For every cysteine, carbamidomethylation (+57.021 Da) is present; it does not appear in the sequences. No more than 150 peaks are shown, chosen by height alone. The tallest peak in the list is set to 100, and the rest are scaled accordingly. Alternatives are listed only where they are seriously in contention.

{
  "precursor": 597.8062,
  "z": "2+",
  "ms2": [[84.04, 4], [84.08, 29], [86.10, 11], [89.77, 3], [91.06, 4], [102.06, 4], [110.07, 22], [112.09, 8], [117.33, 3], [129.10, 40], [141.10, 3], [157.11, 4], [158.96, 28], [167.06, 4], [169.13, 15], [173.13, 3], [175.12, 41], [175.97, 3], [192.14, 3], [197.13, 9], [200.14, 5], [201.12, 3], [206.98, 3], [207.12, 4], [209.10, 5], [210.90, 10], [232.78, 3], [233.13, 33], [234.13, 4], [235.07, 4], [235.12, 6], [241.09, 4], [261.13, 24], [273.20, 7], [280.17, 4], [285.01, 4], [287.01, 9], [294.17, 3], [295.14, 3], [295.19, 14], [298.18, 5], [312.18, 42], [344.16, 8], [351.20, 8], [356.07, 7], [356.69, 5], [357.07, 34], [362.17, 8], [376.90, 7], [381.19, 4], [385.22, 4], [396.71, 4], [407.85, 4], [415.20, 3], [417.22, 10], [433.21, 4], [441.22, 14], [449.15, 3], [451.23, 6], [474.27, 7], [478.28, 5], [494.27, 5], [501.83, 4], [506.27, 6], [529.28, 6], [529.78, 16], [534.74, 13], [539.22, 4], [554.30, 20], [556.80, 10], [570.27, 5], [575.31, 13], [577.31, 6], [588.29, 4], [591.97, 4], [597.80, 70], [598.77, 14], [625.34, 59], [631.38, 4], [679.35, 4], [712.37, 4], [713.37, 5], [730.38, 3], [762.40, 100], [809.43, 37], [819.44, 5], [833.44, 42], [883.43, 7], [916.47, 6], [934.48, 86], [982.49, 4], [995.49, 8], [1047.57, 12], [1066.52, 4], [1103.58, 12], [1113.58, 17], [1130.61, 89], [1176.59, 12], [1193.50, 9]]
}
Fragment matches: 175.12 [y1 +R], 312.18 [y2 +H], 441.22 [y3 +E], 554.30 [y4 +L], 625.34 [y5 +A], 762.40 [y6 +H], 833.44 [y7 +A], 417.22 [y7++], 934.48 [y8 +T], 1047.57 [y9 +L], 261.13 [b2 +M[+15.9949]L], 362.17 [b3 +T], 433.21 [b4 +A], 570.27 [b5 +H], 883.43 [b8 +ALE], 157.11 [y1-H2O], 294.17 [y2-H2O], 916.47 [y8-H2O], 197.13 [b2-CH4SO], 298.18 [b3-CH4SO], 344.16 [b3-H2O], 415.20 [b4-H2O], 506.27 [b5-CH4SO], 577.31 [b6-CH4SO], 819.44 [b8-CH4SO], 233.13 [a2], 597.80 [parent++], 209.10 [internal AH], 381.19 [internal TAHA], 451.23 [internal HALE], 84.04 [immonium E-H2O], 86.10 [immonium L/I], 102.06 [immonium E], 110.07 [immonium H], 112.09 [immonium R-NH3], 234.13 [a2 isotope]
Putative IDs:
1. M[+15.9949]LTAHALEHR - 99%
PTMs: oxidation on M1; Monoisotopic mass: 1193.5975 Da; Mass error: +0.3 ppm; Share of listed intensity explained: 53%; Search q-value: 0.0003; Measured neutral mass: 1193.598 Da

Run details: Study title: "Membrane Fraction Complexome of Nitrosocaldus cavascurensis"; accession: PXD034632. Source organism: Candidatus Nitrosocaldus cavascurensis. Cleaved with trypsin. Source instrument: Q Exactive HF. Charge deconvolution was applied to those fragments whose charge was readable.